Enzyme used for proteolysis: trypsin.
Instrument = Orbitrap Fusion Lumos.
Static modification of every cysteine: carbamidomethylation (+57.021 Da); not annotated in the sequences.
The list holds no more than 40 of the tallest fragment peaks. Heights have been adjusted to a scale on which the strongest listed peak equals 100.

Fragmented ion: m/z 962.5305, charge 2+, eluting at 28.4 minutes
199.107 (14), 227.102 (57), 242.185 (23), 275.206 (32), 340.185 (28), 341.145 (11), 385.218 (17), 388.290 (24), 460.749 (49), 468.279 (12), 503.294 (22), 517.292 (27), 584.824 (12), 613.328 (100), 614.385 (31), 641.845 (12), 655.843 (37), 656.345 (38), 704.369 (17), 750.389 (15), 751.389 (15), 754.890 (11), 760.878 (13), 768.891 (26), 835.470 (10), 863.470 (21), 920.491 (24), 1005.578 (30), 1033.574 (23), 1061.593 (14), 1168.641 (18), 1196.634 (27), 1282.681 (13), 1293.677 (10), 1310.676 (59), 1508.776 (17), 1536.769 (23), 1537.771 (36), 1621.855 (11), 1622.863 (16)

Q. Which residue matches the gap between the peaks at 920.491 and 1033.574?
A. The two peaks differ by 113.083; this matches leucine or isoleucine (L/I), residue mass 113.084.

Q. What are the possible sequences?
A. IDRLDHLGIYNPELKK
Assignment confidence: 99%

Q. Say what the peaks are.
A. 275.206 y2; 388.290 y3; 614.385 y5; 1061.593 y9; 385.218 b3; 613.328 b5; 750.389 b6; 863.470 b7; 920.491 b8; 460.749 b8^2; 1033.574 b9; 517.292 b9^2; 1196.634 b10; 1310.676 b11; 655.843 b11^2; 704.369 b12^2; 1536.769 b13; 768.891 b13^2; 835.470 a7; 1005.578 a9; 1168.641 a10; 1282.681 a11; 1508.776 a13; 199.107 internal PE-CO; 227.102 internal PE; 242.185 internal LK; 340.185 internal PEL; 341.145 internal NPE; 468.279 internal PELK; 656.345 b11^2 13C; 1537.771 b13 13C

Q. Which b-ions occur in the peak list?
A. b3, b5, b6, b7, b8, b9, b10, b11, b12 and b13.

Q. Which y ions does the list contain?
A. y2, y3, y5 and y9.

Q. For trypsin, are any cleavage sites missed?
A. n = 2; after R3 and K15.